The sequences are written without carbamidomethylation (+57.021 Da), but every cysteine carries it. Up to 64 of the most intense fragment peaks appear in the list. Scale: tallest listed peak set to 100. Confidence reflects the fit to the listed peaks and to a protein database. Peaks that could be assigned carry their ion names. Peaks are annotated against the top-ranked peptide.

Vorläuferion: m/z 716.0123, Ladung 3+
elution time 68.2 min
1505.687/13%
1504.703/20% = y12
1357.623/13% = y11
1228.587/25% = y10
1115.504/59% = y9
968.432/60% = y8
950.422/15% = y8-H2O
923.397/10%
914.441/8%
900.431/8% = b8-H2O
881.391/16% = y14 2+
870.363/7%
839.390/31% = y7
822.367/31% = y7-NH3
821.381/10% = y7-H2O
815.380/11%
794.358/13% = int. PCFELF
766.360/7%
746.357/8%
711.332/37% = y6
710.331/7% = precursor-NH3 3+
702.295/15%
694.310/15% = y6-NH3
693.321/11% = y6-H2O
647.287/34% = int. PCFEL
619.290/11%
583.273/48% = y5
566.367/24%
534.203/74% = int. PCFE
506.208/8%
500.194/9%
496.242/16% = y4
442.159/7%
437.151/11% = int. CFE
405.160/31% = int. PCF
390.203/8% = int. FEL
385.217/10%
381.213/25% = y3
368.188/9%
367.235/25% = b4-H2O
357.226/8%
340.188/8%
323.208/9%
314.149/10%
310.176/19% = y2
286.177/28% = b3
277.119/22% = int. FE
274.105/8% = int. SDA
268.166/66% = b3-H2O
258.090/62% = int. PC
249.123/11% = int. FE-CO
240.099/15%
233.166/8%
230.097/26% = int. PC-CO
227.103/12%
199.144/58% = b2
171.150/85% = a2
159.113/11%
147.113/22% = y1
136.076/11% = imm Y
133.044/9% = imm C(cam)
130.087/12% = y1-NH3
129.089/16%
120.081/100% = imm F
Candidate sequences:
1) VVSVPCFELFEQQSDAYK	0.99
PTMs: only the fixed ones | Elemental formula: C97H144N22O31S | Monoisotopic mass: 2145.0089 Da | Share of listed intensity explained: 82% | Bonds covered: 15 of 17 | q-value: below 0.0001 | Precursor neutral mass: 2145.015 Da

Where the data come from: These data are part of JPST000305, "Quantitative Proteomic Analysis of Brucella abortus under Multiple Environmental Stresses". The sample was prepared from Brucella abortus. The sample: strain: 104-M; material: cells. Enzyme: trypsin. Analysis was carried out on Q Exactive.